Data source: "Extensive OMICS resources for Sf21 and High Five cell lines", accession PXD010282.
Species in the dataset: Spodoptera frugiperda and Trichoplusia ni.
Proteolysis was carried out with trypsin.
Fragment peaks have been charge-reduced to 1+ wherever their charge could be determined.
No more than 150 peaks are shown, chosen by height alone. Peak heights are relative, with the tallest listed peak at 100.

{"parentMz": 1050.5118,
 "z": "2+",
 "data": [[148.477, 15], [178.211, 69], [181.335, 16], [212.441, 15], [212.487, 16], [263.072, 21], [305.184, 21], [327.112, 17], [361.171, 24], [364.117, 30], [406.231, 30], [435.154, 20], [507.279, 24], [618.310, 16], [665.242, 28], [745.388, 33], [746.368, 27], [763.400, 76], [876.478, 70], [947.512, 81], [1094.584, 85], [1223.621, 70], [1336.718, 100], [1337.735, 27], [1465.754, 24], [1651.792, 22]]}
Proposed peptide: VTTM[+15.9949]DAELEFAIQQTTTGK
P(correct): 99%
Mods: oxidation on M4
Formula: C89H146N22O34S
Calculated monoisotopic mass: 2099.0093 Da
Intensity explained: 79%
Bond coverage: 11 of 18
Residues whose order the peaks leave open: V1-M4, D5-A6, T17-K19
Identified fragments:
| m/z | ion |
|---|---|
| 305.184 | y3 |
| 406.231 | y4 |
| 507.279 | y5 |
| 763.400 | y7 |
| 876.478 | y8 |
| 947.512 | y9 |
| 1094.584 | y10 |
| 1223.621 | y11 |
| 1336.718 | y12 |
| 1465.754 | y13 |
| 1651.792 | y15 |
| 618.310 | y6-NH3 |
| 745.388 | y7-H2O |
| 746.368 | y7-NH3 |
| 263.072 | M[+15.9949]D internal |
| 361.171 | TTTG internal |
| 364.117 | TM[+15.9949]D internal |
| 435.154 | TM[+15.9949]DA internal |